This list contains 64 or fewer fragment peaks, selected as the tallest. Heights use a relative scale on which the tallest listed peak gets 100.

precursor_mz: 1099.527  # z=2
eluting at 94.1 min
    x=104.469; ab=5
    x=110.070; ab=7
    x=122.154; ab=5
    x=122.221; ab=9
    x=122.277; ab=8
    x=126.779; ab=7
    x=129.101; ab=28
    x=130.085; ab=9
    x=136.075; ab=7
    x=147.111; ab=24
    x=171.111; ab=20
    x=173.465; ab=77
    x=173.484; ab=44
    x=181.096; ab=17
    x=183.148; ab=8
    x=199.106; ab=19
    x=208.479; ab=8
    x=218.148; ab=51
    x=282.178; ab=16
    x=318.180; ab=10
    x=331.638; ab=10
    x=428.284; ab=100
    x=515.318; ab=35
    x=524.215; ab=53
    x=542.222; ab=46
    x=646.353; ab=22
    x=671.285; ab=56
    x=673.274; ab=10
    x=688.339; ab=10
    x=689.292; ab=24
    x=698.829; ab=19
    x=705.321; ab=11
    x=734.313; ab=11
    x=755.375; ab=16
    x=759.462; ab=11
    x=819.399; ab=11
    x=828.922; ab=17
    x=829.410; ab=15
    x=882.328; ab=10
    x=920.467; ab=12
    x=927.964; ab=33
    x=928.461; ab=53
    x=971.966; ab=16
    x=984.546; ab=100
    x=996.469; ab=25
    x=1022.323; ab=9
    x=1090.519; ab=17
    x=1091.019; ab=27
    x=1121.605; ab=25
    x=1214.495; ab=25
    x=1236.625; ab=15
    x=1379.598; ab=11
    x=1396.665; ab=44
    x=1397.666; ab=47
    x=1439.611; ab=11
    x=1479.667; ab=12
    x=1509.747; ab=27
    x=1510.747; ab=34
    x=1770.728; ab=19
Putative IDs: {"C[Pyro-carbamidomethyl]ISPTFIC[Carbamidomethyl]DHPQIMSPLAK": 0.70}
Fragment ions: y(1) at 147.111 | y(2) at 218.148 | y(4) at 428.284 | y(5) at 515.318 | y(6) at 646.353 | y(9) at 984.546 | y(10) at 1121.605 | y(11) at 1236.625 | y(12) at 1396.665 | y(12)^2 at 698.829 | y(13) at 1509.747 | y(13)^2 at 755.375 | y(14)^2 at 828.922 | y(16)^2 at 927.964 | b(5) at 542.222 | b(6) at 689.292 | b(10) at 1214.495 | b(12) at 1439.611 | b(15) at 1770.728 | y(1)-H2O at 129.101 | y(1)-NH3 at 130.085 | b(5)-H2O at 524.215 | b(6)-H2O at 671.285 | precursor-H2O^2 at 1090.519 | precursor-NH3^2 at 1091.019 | int PT-CO at 171.111 | int PT-H2O at 181.096 | int PT at 199.106 | int PLA at 282.178 | int PTFIC[Carbamidomethyl]D at 734.313 | imm. H at 110.070 | y(16)^2 M+1 at 928.461 | y(12) M+1 at 1397.666 | y(13) M+1 at 1510.747

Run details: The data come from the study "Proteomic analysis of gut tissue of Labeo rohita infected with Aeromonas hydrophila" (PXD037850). Sample origin: Labeo rohita. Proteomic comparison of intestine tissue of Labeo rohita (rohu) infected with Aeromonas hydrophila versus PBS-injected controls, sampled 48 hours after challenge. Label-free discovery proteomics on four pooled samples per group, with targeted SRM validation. Conditions of this sample: material: intestine tissue; treatment: vehicle (PBS injection); time: 48 hours post infection. Peptides were generated by digestion with trypsin. The measurements used Orbitrap Fusion as the mass spectrometer and HCD for fragmentation.